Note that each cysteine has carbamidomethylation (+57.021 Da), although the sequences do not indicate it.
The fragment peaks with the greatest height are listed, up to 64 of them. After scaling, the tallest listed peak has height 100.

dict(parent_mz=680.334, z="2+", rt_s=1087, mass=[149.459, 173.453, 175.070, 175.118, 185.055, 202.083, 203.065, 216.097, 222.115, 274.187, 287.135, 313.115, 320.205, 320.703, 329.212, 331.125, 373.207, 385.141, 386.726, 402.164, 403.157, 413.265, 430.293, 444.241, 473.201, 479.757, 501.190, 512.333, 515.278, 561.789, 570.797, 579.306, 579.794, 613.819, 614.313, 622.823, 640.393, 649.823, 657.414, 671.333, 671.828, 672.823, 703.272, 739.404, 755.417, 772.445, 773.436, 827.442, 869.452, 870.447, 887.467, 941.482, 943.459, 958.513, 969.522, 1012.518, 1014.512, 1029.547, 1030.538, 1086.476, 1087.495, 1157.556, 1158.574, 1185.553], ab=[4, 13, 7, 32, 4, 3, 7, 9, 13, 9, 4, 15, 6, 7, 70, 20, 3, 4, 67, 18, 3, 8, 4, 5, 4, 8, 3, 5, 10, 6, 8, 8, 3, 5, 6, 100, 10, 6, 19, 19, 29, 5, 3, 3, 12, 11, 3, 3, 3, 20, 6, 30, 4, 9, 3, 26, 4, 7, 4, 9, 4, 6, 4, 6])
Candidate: DSQAADDQVRVR
Reliability: very high, 99%
Elemental formula: C53H90N20O22
Intensity explained: 76%
Cleavages seen: 10 of 11
Organism: Fusobacterium nucleatum
Observed mass: 1358.653 Da
Ion assignments: 175.12 = y1, 274.19 = y2, 430.29 = y3, 657.41 = y5, 772.45 = y6, 386.73 = y6^2+, 887.47 = y7, 444.24 = y7^2+, 958.51 = y8, 479.76 = y8^2+, 1029.55 = y9, 515.28 = y9^2+, 579.31 = y10^2+, 622.82 = y11^2+, 203.07 = b2, 331.13 = b3, 402.16 = b4, 473.20 = b5, 1086.48 = b10, 1185.55 = b11, 413.27 = y3-NH3, 512.33 = y4-NH3, 640.39 = y5-NH3, 755.42 = y6-NH3, 869.45 = y7-H2O, 870.45 = y7-NH3, 941.48 = y8-NH3, 1012.52 = y9-NH3, 570.80 = y10-NH3^2+, 613.82 = y11-H2O^2+, 614.31 = y11-NH3^2+, 185.06 = b2-H2O, 313.12 = b3-H2O, 385.14 = b4-NH3, 175.07 = a2, 1157.56 = a11, 671.33 = precursor-H2O^2+, 671.83 = precursor-NH3^2+, 216.10 = internal-SQ, 287.14 = internal-SQA

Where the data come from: The sample originates from Fusobacterium nucleatum subsp. nucleatum ATCC 23726. Conditions of this sample: strain: ATCC 23726. The peptides result from digestion with trypsin. The measurements used Orbitrap Fusion as the mass spectrometer and HCD for fragmentation.